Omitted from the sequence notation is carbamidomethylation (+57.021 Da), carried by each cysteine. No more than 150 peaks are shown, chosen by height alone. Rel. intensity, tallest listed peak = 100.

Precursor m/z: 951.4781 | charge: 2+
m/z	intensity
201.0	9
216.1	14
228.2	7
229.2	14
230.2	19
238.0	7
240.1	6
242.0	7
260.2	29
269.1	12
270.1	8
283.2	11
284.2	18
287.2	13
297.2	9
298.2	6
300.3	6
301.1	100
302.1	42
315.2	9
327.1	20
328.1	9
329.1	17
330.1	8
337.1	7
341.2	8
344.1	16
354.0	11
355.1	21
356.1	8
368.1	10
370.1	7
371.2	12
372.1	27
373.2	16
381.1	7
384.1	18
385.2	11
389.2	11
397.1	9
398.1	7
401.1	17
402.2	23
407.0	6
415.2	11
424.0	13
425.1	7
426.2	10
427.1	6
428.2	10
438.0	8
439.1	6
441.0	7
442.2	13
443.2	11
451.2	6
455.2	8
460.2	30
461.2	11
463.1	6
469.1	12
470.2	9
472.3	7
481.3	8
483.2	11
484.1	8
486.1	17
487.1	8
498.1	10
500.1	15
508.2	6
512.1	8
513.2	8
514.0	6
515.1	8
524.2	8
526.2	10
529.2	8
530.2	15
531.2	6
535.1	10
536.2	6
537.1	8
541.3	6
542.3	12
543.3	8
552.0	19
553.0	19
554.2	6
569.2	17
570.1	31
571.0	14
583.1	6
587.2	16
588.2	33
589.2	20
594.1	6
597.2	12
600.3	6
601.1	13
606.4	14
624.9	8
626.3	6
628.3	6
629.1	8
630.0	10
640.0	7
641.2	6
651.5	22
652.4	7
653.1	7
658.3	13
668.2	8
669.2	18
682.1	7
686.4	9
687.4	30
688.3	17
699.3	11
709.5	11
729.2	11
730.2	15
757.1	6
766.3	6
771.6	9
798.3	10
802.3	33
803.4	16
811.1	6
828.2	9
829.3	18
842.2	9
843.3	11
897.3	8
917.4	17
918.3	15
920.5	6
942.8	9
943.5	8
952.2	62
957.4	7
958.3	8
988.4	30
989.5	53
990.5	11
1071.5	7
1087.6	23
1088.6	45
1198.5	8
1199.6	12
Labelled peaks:
| m/z | ion |
|---|---|
| 260.2 | y2+ |
| 389.2 | y3+ |
| 460.2 | y4+ |
| 588.2 | y5+ |
| 687.4 | y6+ |
| 802.3 | y7+ |
| 917.4 | y8+ |
| 1087.6 | y10+ |
| 301.1 | b3+ |
| 372.1 | b4+ |
| 486.1 | b5+ |
| 587.2 | b6+ |
| 686.4 | b7+ |
| 371.2 | y3-H2O+ |
| 442.2 | y4-H2O+ |
| 1199.6 | y11-NH3+ |
| 283.2 | b3-H2O+ |
| 284.2 | b3-NH3+ |
| 355.1 | b4-NH3+ |
| 469.1 | b5-NH3+ |
| 569.2 | b6-H2O+ |
| 570.1 | b6-NH3+ |
| 668.2 | b7-H2O+ |
| 669.2 | b7-NH3+ |
| 798.3 | b8-NH3+ |
| 897.3 | b9-NH3+ |
| 1198.5 | b12-NH3+ |
| 344.1 | a4+ |
| 957.4 | a10+ |
| 658.3 | y12++ or a7+ |
| 461.2 | y4+ M+1 |
| 571.0 | b6-NH3+ M+1 |
| 688.3 | y6+ M+1 |
| 803.4 | y7+ M+1 |
Best hit: ANDANTVEVADDVKAELK - 99%
Modified residues: none
Mass error: +2.0 ppm
Share of listed intensity explained: 34%
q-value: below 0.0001
Taxon: Bacillus subtilis
Neutral mass: 1900.942 Da
Stretches of unproven order: A1-D3, V9-A10, L17-K18

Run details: The sample comes from Bacillus subtilis subsp. subtilis NCIB 3610 = ATCC 6051 = DSM 10. The sample: strain: NCIB 3610; material: pellicle biofilm cells; time: 32 h. Proteins were digested with trypsin. Method used for fragmentation: HCD. Fragments were measured at unit resolution, so match them within 0.5 m/z.